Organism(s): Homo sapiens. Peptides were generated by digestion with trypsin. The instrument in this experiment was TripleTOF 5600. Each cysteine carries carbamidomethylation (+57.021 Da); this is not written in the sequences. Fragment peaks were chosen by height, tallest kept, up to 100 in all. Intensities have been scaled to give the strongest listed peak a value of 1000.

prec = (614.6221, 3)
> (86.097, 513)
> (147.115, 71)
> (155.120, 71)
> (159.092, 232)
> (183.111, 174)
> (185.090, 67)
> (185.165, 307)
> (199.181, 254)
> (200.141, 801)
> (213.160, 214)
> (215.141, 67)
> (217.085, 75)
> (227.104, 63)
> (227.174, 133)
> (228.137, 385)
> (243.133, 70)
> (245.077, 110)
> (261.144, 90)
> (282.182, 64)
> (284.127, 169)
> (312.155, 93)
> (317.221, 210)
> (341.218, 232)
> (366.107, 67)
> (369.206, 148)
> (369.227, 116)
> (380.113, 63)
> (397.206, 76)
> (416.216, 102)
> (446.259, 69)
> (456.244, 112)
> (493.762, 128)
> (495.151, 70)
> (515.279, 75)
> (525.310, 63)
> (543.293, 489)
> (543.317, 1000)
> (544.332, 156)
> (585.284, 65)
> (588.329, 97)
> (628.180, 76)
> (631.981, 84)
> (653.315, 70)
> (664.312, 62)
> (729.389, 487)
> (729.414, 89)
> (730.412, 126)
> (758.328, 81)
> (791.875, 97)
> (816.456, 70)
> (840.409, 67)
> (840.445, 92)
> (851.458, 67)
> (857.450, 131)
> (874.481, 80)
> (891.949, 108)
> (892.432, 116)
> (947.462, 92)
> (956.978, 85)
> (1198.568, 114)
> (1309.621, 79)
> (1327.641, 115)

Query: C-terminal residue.
Lysine, i.e. K.

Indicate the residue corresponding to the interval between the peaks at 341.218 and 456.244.
The difference is 115.026, which corresponds to aspartate (D), residue mass 115.027.

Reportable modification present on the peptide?
No, none to report.

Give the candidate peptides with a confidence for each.
NLIDEDGNNQWPEGLK
How sure: almost certain

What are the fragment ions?
86.097 -> L/I immonium | 147.115 -> y1+ | 159.092 -> W immonium | 199.181 -> internal LI-CO | 200.141 -> a2+ | 227.104 -> internal PE | 227.174 -> internal LI | 228.137 -> b2+ | 245.077 -> internal DE | 317.221 -> y3+ | 341.218 -> b3+ | 397.206 -> internal PEGL | 446.259 -> y4+ | 456.244 -> b4+ | 525.310 -> y5-H2O+ | 543.317 -> y5+ | 585.284 -> b5+ | 729.389 -> y6+ | 840.409 -> y7-NH3+ | 857.450 -> y7+

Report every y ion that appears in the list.
y1, y3, y4, y5, y6 and y7.